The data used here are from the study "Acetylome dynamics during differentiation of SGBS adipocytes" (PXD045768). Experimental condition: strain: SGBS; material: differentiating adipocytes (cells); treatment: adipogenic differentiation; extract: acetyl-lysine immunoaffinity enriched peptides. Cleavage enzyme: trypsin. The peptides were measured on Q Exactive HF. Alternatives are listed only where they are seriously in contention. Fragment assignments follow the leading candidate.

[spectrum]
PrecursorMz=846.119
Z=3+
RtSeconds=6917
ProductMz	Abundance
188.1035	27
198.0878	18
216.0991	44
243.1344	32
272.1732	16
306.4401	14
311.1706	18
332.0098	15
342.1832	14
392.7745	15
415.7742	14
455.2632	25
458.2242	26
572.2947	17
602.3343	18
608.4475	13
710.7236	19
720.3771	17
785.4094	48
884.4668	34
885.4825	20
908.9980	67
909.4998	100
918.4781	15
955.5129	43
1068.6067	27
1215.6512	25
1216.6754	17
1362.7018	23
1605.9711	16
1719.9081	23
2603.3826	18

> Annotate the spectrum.
188.10 = a2, 198.09 = b2-H2O, 216.10 = b2, 243.13 = int(LE), 272.17 = y2, 311.17 = b3-H2O, 342.18 = int(PPF), 455.26 = int(PPFL), 458.22 = b4, 572.29 = y4, 602.33 = int(PPFLF), 785.41 = y7, 884.47 = y8, 909.00 = y16++, 909.50 = y16++ iso1, 955.51 = y9, 1068.61 = y10, 1215.65 = y11, 1719.91 = y15

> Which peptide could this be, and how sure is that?
1) NTLEVYPPFLFFLAVGGVYHPR | 99%

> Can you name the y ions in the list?
y2, y4, y7, y8, y9, y10, y11, y15 and y16.

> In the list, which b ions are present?
b2 and b4.

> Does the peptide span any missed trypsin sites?
There are none.